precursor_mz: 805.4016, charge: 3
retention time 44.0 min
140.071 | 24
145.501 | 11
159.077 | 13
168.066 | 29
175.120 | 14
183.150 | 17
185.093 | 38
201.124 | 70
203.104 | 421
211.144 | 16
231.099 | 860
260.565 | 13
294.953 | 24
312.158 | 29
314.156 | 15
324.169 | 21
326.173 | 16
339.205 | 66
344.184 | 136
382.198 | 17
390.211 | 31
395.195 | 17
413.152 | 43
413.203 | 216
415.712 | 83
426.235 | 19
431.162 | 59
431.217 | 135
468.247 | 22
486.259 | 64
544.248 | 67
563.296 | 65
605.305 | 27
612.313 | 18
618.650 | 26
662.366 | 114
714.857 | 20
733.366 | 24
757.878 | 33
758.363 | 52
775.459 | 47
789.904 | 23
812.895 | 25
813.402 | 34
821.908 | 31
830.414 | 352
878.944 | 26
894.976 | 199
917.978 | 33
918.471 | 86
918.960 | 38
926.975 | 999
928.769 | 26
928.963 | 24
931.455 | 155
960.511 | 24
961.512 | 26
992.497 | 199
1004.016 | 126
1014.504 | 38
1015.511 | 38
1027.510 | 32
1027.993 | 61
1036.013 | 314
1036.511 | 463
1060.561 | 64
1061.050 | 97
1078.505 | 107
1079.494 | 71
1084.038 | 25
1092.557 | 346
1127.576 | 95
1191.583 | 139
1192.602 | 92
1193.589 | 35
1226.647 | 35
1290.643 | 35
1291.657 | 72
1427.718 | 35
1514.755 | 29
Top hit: TELSMPIQSHVIM(ox)TPQSQSAGR (prob. 0.99)
PTMs: oxidation on M13 | Calculated monoisotopic mass: 2413.1730 Da | Error: +4.1 ppm | Protein's organism: Homo sapiens
Assignments: 175.12 [y1]; 390.21 [y4]; 605.31 [y6]; 733.37 [y7]; 830.41 [y8]; 415.71 [y8(2+)]; 1078.51 [y10]; 1191.58 [y11]; 1290.64 [y12]; 1427.72 [y13]; 1514.76 [y14]; 757.88 [y14(2+)]; 821.91 [y15(2+)]; 926.98 [y17(2+)]; 992.50 [y18(2+)]; 1036.01 [y19(2+)]; 1092.56 [y20(2+)]; 231.10 [b2]; 344.18 [b3]; 431.22 [b4]; 612.31 [b11(2+)]; 1014.50 [y10-CH4SO]; 789.90 [y15-CH4SO(2+)]; 812.90 [y15-H2O(2+)]; 813.40 [y15-NH3(2+)]; 894.98 [y17-CH4SO(2+)]; 917.98 [y17-H2O(2+)]; 918.47 [y17-NH3(2+)]; 1004.02 [y19-CH4SO(2+)]; 1027.51 [y19-NH3(2+)]; 1060.56 [y20-CH4SO(2+)]; 1084.04 [y20-NH3(2+)]; 326.17 [b3-H2O]; 413.20 [b4-H2O]; 544.25 [b5-H2O]; 203.10 [a2]; 159.08 [internal SA]; 183.15 [internal PI-CO]; 201.12 [internal LS]; 211.14 [internal PI]; 324.17 [internal SHV]; 339.21 [internal PIQ]; 426.24 [internal PIQS]; 563.30 [internal PIQSH]; 662.37 [internal PIQSHV]; 1015.51 [y10-CH4SO iso1]; 1036.51 [y19(2+) iso1]

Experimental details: Taxon: Homo sapiens. Protein digestion was performed with trypsin. Fragmentation technique: HCD.